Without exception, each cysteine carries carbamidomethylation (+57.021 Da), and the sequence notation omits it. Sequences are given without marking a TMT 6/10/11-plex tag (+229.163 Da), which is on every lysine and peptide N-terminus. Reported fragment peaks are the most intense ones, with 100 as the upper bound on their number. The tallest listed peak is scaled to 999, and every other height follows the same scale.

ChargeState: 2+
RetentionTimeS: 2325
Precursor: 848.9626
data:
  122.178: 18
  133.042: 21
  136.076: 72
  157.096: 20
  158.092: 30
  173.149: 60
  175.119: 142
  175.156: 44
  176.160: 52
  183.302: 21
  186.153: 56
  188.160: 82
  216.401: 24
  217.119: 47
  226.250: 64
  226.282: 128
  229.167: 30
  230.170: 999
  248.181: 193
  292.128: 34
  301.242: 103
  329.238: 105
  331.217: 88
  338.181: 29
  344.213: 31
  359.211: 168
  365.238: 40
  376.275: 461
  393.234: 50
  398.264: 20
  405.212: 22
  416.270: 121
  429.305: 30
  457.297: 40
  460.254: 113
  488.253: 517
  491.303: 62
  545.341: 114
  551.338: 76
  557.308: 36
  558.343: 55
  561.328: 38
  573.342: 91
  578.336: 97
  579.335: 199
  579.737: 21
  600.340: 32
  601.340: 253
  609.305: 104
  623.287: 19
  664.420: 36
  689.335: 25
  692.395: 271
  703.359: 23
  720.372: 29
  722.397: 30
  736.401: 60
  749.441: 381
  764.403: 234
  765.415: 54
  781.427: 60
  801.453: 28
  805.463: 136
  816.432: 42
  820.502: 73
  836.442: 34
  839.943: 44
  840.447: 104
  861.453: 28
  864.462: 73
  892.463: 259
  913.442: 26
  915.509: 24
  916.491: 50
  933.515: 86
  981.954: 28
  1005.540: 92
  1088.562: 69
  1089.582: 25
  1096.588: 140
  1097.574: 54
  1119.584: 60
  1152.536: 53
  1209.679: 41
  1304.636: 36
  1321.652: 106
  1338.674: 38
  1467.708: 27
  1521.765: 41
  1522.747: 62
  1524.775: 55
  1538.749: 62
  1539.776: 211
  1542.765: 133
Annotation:
376.275 y1 +K
491.303 y2 +D
578.336 y3 +S
805.463 y5 +LN
933.515 y6 +Q
1096.588 y7 +Y
1209.679 y8 +I
359.211 b1 +E
488.253 b2 +E
601.340 b3 +I
764.403 b4 +Y
892.463 b5 +Q
1005.540 b6 +L
1119.584 b7 +N
1321.652 b9 +SD
915.509 y6-H2O
916.491 y6-NH3
1304.636 b9-NH3
331.217 a1
460.254 a2
573.342 a3
864.462 a5
839.943 precursor-H2O^2+
840.447 precursor-NH3^2+
405.212 internal IYQ
136.076 imm(Y)
230.170 whole tag
Candidate sequences:
- EEIYQLNSDK (99%)
Modifications: only the fixed ones
Formula: C69[13C]8H123N15[15N]2O25
Mass error: +1.3 ppm
Cleavages seen: 9 of 9

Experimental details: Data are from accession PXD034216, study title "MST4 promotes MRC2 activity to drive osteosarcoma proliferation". Species sampled: Homo sapiens. The sample: strain: SaOS-2; material: osteosarcoma cells; tmt mix: MST4 overexpression and empty vector control, three replicates each. Cleaved with trypsin. The fragmentation method was HCD, and the measurements were made on Orbitrap Fusion.